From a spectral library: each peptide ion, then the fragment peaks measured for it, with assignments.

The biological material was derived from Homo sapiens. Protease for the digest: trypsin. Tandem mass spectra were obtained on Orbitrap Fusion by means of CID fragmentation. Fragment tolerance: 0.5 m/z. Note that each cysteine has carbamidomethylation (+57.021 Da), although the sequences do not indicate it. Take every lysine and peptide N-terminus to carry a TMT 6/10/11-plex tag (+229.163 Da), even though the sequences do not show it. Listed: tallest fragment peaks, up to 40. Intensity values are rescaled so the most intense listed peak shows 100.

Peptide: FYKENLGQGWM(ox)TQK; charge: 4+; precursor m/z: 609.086
```text
367.84=30
376.52=49 <y1+>
460.94=11
489.51=15
499.36=11
504.29=13 <y2+>
546.25=8
552.17=17
555.41=10
556.39=7
561.48=21
567.70=8
570.89=7 <b5++>
571.55=6
573.37=9
582.18=6
584.05=5
587.36=6 <y3-H2O+>
588.77=93
591.19=6 <y8++>
593.37=27
595.88=8
600.30=100
627.51=17 <b6++>
638.17=10
644.16=20
655.99=9 <b7++>
680.83=21
686.67=6 <y13+++>
688.78=6
715.38=12
719.96=44 <b8++>
734.38=13 <y4-H2O+>
748.57=52 <b9++>
841.73=64 <b10++>
850.12=8
850.82=7
914.63=8
915.41=8
974.27=6
```
Match probability: 0.99